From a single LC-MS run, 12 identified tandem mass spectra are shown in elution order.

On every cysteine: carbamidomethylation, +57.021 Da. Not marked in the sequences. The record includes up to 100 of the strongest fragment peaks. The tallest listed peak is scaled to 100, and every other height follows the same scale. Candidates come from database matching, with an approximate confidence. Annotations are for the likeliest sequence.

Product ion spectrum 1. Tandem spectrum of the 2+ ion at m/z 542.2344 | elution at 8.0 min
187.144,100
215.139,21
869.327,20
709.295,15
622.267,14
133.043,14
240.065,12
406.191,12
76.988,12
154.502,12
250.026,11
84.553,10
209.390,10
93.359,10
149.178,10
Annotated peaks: y(4) 406.191, y(6) +TD 622.267, y(7) +S 709.295, y(8) +C 869.327, b(2) +TL 215.139, a(2) 187.144, imm(C(cam)) 133.043
Top hit: TLCSTDSDGK (0.90)
Calculated mass: 1082.4550 Da; Precursor error: -0.7 ppm

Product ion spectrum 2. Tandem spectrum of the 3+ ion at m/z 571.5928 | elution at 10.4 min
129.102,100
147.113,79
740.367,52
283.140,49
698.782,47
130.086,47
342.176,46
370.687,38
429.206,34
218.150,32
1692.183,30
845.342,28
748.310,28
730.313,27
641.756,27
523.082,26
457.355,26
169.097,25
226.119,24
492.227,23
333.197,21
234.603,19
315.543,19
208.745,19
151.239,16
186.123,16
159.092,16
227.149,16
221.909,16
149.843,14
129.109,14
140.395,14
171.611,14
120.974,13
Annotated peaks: y(1) +K 147.113, y(2) +A 218.150, y(6)^2 342.176, b(12)^2 641.756, b(13)^2 +N 698.782, b(14)^2 +V 748.310, y(1)-18 129.102, y(1)-17 130.086, b(3)-17 226.119, imm(W) 159.092
Top hit: GGKQWDDGADHDNVAK (0.90)
Calculated mass: 1711.7550 Da; Precursor error: +0.9 ppm

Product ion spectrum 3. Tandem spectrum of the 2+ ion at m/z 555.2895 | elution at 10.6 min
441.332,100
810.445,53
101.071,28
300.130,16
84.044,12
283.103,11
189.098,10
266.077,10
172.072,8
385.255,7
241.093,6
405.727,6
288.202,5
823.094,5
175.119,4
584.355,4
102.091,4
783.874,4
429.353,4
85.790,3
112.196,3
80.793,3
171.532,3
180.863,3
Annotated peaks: y(1) +R 175.119, y(2) +L 288.202, y(3) +P 385.255, y(5) +QA 584.355, y(7) +PE 810.445, y(7)^2 405.727, b(2) +NG 172.072, b(3) +Q 300.130, b(3)-17 283.103, imm(E-18) 84.044, imm(Q) 101.071
Top hit: NGQPEQAPLR (0.99)
Calculated mass: 1108.5625 Da; Precursor error: +1.7 ppm

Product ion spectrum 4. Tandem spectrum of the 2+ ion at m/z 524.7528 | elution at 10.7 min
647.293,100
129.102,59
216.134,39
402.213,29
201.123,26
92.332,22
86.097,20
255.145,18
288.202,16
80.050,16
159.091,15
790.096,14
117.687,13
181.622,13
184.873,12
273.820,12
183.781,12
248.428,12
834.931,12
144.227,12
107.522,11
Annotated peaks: y(6) 647.293, b(2) +SK 216.134, b(3) +W 402.213, imm(W) 159.091
Top hit: SKWPGCTGR (0.85)
Calculated mass: 1047.4920 Da; Precursor error: -0.9 ppm

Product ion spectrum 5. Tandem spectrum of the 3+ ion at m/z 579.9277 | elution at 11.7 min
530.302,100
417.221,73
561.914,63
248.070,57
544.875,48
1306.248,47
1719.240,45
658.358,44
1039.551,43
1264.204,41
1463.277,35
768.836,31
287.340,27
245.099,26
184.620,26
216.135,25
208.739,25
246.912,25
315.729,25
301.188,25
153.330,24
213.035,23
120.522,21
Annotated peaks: y(3) +QNR 417.221, y(4) +L 530.302, y(5) +Q 658.358, b(2) +SC 248.070
Top hit: SCCNSKDDLQLQNR (0.90)
Calculated mass: 1736.7570 Da; Precursor error: +2.4 ppm

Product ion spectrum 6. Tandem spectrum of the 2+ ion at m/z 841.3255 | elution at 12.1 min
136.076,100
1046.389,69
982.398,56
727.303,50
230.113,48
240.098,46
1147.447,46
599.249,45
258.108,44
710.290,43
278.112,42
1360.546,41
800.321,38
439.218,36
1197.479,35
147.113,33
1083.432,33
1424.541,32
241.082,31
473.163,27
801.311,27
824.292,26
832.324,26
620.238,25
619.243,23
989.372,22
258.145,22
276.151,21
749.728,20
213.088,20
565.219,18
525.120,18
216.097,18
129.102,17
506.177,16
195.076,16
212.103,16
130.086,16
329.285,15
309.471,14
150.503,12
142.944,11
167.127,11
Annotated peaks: y(1) +K 147.113, y(2) +E 276.151, y(3) +Y 439.218, y(4) +C 599.249, y(5) +Q 727.303, y(7) +M(+15.99)D 989.372, y(8) +G 1046.389, y(9) +T 1147.447, y(11) +YN 1424.541, b(2) +QE 258.108, y(1)-18 129.102, y(1)-17 130.086, y(2)-18 258.145, y(5)-17 710.290, y(9)-64 1083.432, y(9)-18^2 565.219, y(10)-64 1197.479, y(11)-64 1360.546, b(2)-18 240.098, b(2)-17 241.082, b(5)-17 619.243, a(2) 230.113, prec-18^2 832.324, int(NT) 216.097, int(YN) 278.112, imm(Y) 136.076
Top hit: QEYNTGM(+15.99)DQCYEK (0.99)
Calculated mass: 1680.6396 Da; Precursor error: -1.9 ppm

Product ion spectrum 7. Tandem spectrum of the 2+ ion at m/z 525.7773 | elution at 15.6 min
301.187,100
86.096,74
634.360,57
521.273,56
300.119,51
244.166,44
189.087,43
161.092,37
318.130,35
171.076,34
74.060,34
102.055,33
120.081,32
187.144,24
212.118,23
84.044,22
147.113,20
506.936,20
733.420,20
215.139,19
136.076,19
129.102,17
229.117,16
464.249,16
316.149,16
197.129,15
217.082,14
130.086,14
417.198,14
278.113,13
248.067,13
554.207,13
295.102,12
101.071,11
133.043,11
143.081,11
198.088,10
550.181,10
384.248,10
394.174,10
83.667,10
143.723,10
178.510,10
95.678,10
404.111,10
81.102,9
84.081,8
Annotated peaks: y(1) +K 147.113, y(4) +LNM(+15.99) 521.273, y(5) +L 634.360, y(6) +V 733.420, b(2) +TS 189.087, b(3) +E 318.130, b(4) +V 417.198, y(1)-18 129.102, y(1)-17 130.086, b(2)-18 171.076, b(3)-18 300.119, a(1) 74.060, a(2) 161.092, int(SE) 217.082, int(EV) 229.117, int(SEV) 316.149, imm(E-18) 84.044, imm(K-17) 84.081, imm(L/I) 86.096, imm(E) 102.055
Top hit: TSEVLLNM(+15.99)K (0.99)
Calculated mass: 1049.5427 Da; Precursor error: -2.5 ppm

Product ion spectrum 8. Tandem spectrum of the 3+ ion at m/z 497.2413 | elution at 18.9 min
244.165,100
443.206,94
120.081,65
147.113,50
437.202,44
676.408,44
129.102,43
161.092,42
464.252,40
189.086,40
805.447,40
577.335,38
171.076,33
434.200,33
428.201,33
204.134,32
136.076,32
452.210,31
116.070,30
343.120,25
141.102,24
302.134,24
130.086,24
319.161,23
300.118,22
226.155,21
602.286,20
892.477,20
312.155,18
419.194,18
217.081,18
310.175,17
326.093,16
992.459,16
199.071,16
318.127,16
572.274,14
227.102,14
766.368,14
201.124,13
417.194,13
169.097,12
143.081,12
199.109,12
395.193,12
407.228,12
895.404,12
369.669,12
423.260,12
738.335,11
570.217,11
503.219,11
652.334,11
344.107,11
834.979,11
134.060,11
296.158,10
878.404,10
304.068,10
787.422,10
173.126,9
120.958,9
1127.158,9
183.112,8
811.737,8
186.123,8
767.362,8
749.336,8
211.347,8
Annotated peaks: y(1) +K 147.113, y(2) +Y 310.175, y(3) +L 423.260, y(5) +ND 652.334, y(6) +N 766.368, y(7) +E 895.404, y(8) +P 992.459, b(2) +ES 217.081, y(1)-18 129.102, y(1)-17 130.086, y(6)-17 749.336, y(7)-17 878.404, y(10)-17^2 572.274, b(2)-18 199.071, b(3)-18 312.155, a(2) 189.086, imm(Y) 136.076
Top hit: ESLPAPENNDLYK (0.90)
Calculated mass: 1488.7096 Da; Precursor error: -5.1 ppm
Likely interfering peptide: TSEVIGYPK, charge 2, m/z 497.27; its peaks: y(2) 244.165, b(3) 318.127, y(3) 407.228, b(4) 417.194, y(4) 464.252, y(5) 577.335, y(7) 805.447, y(8) 892.477

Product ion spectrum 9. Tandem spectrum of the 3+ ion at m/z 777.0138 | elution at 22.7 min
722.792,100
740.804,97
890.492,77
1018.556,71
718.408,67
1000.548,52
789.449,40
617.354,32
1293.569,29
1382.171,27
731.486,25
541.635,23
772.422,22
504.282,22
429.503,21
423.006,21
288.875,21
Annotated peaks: y(4) 504.282, y(5) +L 617.354, y(6) +T 718.408, y(7) +A 789.449, y(8) +T 890.492, y(9) +Q 1018.556, y(7)-17 772.422, y(9)-18 1000.548
Top hit: GDISETSCSDCVQTATLEISR (0.90)
Calculated mass: 2328.0210 Da; Precursor error: -0.6 ppm

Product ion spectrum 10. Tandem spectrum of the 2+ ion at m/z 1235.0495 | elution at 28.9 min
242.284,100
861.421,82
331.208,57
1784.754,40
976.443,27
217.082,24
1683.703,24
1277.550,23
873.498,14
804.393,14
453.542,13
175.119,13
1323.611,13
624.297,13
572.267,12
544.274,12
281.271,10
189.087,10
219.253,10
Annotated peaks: y(1) +R 175.119, y(3) +GV 331.208, y(7) 804.393, y(8) +G 861.421, y(9) +D 976.443, y(11) +WD 1277.550, y(15) 1683.703, y(16) +T 1784.754, b(2) +SE 217.082, b(6) 572.267, a(2) 189.087, a(6) 544.274
Top hit: SELQGGITGGEYWDDGPNFDGVR (0.90)
Calculated mass: 2468.0880 Da; Precursor error: -1.5 ppm

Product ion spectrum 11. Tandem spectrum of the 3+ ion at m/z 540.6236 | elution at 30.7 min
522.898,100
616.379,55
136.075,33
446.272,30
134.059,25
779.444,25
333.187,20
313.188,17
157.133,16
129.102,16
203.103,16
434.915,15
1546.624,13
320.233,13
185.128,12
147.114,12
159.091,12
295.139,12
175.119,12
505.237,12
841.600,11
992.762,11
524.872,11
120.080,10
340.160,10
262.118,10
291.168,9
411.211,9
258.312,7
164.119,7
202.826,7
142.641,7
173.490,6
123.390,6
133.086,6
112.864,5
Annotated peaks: y(1) +R 175.119, y(3) +SA 333.187, y(4) +I 446.272, y(6) +GL 616.379, y(7) +Y 779.444, b(2) +AL 185.128, b(3) +Q 313.188, a(2) 157.133, imm(Y) 136.075, imm(W) 159.091
Top hit: ALQAPSSWYGLISAR (0.99)
Calculated mass: 1618.8467 Da; Precursor error: +1.4 ppm

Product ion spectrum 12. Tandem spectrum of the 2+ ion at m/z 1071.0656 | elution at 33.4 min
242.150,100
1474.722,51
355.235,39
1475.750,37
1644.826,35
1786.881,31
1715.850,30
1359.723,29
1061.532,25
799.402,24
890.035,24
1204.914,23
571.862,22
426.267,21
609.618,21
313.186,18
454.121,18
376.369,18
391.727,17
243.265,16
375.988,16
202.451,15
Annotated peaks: y(6) 799.402, y(8) +YV 1061.532, y(12) 1474.722, y(14) +GI 1644.826, y(15) +A 1715.850, y(16) +A 1786.881, b(2) +IQ 242.150, b(3) +L 355.235, b(4) +A 426.267, int(QLA) 313.186
Top hit: IQLAAGIDGIQYVQFDYVK (0.90)
Calculated mass: 2140.1205 Da; Precursor error: -1.8 ppm

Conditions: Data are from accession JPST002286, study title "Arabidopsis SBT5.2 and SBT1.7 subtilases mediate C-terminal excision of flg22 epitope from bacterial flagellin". The study sought Arabidopsis apoplastic proteases that cleave bacterial flagellin at the C-terminus of the flg22 epitope. Proteins secreted into submerged culture medium were separated by native two-dimensional electrophoresis, active gel pieces were found with a fluorescence-quenching substrate and identified by in-gel digestion proteomics. Flagellin digests made with medium from wild-type and subtilase mutant plants were compared, and the leaf apoplast proteome was compared with the submerged culture medium proteome. Sample details: organism: Arabidopsis thaliana; strain: Columbia; material: native 2D gel piece of submerged culture medium; genotype: wild type; medium: B5 liquid medium with 1% sucrose; extract: in-gel Lys-C/trypsin digest. The proteins had been digested by trypsin. The peptide ions were fragmented by HCD; the mass spectrometer was Q Exactive.